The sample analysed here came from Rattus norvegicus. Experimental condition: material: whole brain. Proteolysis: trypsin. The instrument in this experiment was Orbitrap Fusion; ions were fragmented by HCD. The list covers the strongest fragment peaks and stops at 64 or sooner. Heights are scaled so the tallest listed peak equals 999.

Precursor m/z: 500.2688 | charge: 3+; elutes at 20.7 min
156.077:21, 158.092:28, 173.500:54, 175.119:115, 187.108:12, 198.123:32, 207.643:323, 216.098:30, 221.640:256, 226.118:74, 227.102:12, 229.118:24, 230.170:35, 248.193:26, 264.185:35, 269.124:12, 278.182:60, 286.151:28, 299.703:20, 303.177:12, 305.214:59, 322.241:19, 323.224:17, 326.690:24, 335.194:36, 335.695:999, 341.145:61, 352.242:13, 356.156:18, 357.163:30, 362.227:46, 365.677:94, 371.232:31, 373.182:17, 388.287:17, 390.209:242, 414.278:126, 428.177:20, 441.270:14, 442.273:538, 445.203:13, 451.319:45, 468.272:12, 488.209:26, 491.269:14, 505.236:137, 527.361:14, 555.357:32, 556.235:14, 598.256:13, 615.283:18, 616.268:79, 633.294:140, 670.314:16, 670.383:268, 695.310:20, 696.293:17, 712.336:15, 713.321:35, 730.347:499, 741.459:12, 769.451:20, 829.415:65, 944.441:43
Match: (tmtpro)-HLDVPQDSQR
Match confidence: firm, 99%
Modified residues: a TMTpro tag on the N-terminus; Intensity explained: 82%; Bonds covered: 9 of 9; Taxon: Rattus norvegicus; Observed mass: 1497.785 Da; Stretches of unproven order: none
Peaks accounted for: [(175.12, "y_1"), (303.18, "y_2"), (390.21, "y_3"), (505.24, "y_4"), (633.29, "y_5"), (730.35, "y_6"), (365.68, "y_6^2"), (829.42, "y_7"), (944.44, "y_8"), (442.27, "b_1"), (221.64, "b_1^2"), (555.36, "b_2"), (278.18, "b_2^2"), (670.38, "b_3"), (335.70, "b_3^2"), (769.45, "b_4"), (158.09, "y_1-17"), (286.15, "y_2-17"), (373.18, "y_3-17"), (488.21, "y_4-17"), (615.28, "y_5-18"), (616.27, "y_5-17"), (712.34, "y_6-18"), (713.32, "y_6-17"), (357.16, "y_6-17^2"), (326.69, "b_3-18^2"), (414.28, "a_1"), (527.36, "a_2"), (741.46, "a_4"), (198.12, "int PQ-28"), (216.10, "int SQ"), (226.12, "int PQ"), (229.12, "int LD"), (341.15, "int PQD"), (428.18, "int PQDS"), (556.24, "int PQDSQ"), (305.21, "intact tag")]